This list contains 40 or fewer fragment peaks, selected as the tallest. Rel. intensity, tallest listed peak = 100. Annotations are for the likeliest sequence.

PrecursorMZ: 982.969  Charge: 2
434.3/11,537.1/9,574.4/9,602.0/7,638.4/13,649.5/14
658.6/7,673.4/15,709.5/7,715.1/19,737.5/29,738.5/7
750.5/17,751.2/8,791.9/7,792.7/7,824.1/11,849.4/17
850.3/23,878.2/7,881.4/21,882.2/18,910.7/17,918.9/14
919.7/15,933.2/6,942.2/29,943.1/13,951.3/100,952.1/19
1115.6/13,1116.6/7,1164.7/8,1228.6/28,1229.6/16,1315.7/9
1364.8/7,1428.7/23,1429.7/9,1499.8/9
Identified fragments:
ion	m/z
y5	537.1
y8	850.3
y12	1228.6
b1	434.3
b3	638.4
b4	737.5
b8	1115.6
b9++	602.0
b10	1315.7
b10++	658.6
b11	1428.7
b11++	715.1
b12	1499.8
b12++	750.5
b13++	824.1
b14++	881.4
a4	709.5
b4 isotope	738.5
b8 isotope	1116.6
y12 isotope	1229.6
b11 isotope	1429.7
Candidate: [+304.2054]-EGM[+15.9949]VPSGHSLLAM[+15.9949]DGQ (confident, 99%)
Mods: an iTRAQ 8-plex tag on the N-terminus, oxidation on M3 and oxidation on M13; Elemental formula: C74[13C]7H133N22[15N]O29S2; Theoretical neutral mass: 1963.9286 Da; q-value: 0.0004; Protein match: Tyrosine-protein phosphatase non-receptor type 9 (Ptpn9, Q641Z2); Measured neutral mass: 1963.923 Da; Residues the ladder does not order: G2-M3, P5-H8, G15-Q16

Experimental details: The origin of the sample is Rattus rattus. Conditions of this sample: material: INS-1E insulinoma cells; strain: INS-1E. Protease used: trypsin. Measured on LTQ Orbitrap Velos (CID). The fragment scans are low resolution (about ±0.5 m/z).